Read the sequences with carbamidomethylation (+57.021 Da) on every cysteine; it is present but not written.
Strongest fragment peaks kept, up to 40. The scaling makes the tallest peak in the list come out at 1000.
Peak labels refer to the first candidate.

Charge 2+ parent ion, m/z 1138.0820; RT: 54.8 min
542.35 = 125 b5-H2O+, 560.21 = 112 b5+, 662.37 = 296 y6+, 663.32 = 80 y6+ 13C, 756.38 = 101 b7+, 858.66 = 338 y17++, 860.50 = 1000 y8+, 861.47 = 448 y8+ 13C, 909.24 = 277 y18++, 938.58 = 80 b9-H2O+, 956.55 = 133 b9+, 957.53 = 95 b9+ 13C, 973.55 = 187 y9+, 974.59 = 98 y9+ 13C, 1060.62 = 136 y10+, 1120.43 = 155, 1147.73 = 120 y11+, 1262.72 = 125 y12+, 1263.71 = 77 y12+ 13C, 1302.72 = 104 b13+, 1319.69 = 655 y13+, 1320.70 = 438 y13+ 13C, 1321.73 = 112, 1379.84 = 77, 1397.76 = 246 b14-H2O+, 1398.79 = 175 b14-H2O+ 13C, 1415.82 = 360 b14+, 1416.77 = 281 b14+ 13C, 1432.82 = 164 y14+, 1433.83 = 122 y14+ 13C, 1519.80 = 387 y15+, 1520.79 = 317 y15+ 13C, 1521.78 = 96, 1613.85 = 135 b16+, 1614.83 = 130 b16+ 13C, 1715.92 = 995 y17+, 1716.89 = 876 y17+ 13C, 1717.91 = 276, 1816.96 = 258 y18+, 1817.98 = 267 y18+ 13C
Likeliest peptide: MEVVTPVSLGDSSLPTPAEAFK
Probability correct: 99%
Not ruled out: none
Modified residues: none
Calculated mass: 2274.1454 Da
Precursor error: +1.8 ppm
Explained intensity: 93%
Backbone bonds with an ion: 11 of 21
Protein: Uncharacterized protein (CHLRE_01g001100v5, A0A2K3E4N7)
Organism: Chlamydomonas reinhardtii
Order taken from the database: M1-V4, P6-V7, P15-T16, P17-K22

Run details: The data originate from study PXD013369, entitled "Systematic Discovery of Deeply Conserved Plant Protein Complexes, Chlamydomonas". organism=Chlamydomonas reinhardtii. Experimental condition: run type: fraction series; material: whole cells; fraction: 50. enzyme=trypsin. Frag. method: CID. Fragment tolerance: 0.5 m/z.